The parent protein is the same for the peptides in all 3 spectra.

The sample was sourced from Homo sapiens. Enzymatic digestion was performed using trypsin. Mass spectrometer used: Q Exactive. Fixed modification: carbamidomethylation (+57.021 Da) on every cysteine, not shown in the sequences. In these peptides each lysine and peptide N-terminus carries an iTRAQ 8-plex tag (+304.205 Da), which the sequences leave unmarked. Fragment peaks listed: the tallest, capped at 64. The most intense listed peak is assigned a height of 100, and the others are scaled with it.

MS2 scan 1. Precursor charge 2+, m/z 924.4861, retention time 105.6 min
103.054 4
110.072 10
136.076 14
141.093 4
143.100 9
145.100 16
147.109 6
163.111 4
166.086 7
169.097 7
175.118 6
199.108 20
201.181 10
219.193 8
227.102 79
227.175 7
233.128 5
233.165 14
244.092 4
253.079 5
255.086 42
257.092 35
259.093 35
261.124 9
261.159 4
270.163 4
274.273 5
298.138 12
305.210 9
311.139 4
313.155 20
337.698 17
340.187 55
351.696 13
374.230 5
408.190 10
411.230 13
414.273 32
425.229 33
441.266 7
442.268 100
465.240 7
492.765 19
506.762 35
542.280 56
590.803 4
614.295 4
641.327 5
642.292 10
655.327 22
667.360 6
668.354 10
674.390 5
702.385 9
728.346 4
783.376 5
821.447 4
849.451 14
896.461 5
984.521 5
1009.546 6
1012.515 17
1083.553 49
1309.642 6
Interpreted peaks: {"Imm-H": 110.072, "Imm-Y": 136.076, "y1+": 166.086, "internal-APE": 298.138, "cleaved tag": 305.210, "y2+": 313.155, "internal-PEL": 340.187, "internal-PYF": 408.190, "a1+": 414.273, "b1+": 442.268, "b6++": 542.280, "b7++": 590.803, "internal-PYFYA": 642.292, "b8++": 655.327, "y5+": 668.354, "a3+": 674.390, "b3+": 702.385, "b4+": 849.451, "a5+": 984.521, "b5+": 1012.515, "b6+": 1083.553, "b8+": 1309.642}
Proposed sequence: HPYFYAPELLFF
Confidence: 0.98
Competing matches: nothing close

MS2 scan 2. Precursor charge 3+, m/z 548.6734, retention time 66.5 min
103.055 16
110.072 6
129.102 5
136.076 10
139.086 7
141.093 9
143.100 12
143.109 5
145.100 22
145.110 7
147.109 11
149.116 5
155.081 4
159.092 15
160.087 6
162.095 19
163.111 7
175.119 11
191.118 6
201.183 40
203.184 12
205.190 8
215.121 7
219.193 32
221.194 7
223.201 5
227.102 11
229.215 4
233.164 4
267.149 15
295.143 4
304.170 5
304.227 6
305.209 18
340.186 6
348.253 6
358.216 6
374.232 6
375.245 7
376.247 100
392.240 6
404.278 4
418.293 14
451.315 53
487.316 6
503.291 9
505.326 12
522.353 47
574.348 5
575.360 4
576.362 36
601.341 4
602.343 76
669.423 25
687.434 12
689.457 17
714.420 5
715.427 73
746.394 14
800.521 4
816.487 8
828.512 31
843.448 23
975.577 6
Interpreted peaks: {"internal-PE": 227.102, "internal-FF-CO": 267.149, "internal-FF": 295.143, "cleaved tag": 305.209, "internal-PEL": 340.186, "a1+": 348.253, "b1+": 376.247, "y1+": 451.315, "y2-NH3+": 505.326, "y2+": 522.353, "a3+": 574.348, "b3+": 602.343, "y3+": 669.423, "a4+": 687.434, "b4+": 715.427, "y4+": 816.487, "b5+": 828.512, "b6+": 975.577}
Proposed sequence: APELLFFAK
Confidence: 0.99
Competing matches: nothing close

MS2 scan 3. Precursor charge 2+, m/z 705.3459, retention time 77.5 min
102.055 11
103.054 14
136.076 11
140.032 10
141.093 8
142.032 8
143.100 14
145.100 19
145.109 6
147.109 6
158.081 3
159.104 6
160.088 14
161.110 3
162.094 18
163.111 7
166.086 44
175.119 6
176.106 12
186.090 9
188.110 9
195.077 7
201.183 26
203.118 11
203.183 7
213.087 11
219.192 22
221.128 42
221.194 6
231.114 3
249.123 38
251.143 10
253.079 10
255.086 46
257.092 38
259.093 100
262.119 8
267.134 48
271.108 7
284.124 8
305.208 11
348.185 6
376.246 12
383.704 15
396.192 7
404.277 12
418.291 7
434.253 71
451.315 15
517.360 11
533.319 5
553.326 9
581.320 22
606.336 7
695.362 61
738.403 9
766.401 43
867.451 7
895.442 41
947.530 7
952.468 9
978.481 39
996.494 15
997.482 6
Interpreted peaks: {"Imm-E": 102.055, "y1+": 166.086, "y2-H2O+": 249.123, "y2+": 267.134, "cleaved tag": 305.208, "y3-H2O+": 396.192, "b1+": 434.253, "a2+": 553.326, "b2+": 581.320, "b3+": 695.362, "a4+": 738.403, "b4+": 766.401, "a5+": 867.451, "b5+": 895.442, "b6-H2O+": 978.481, "b6+": 996.494}
Proposed sequence: EFNAETFTF
Confidence: 0.99
Competing matches: nothing close

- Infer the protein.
  Albumin (ALB, P02768).

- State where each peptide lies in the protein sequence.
  HPYFYAPELLFF (170-181), APELLFFAK (175-183), EFNAETFTF (525-533).

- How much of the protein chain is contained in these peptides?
  The sequence coverage is 23 of 609 residues, equal to 4%.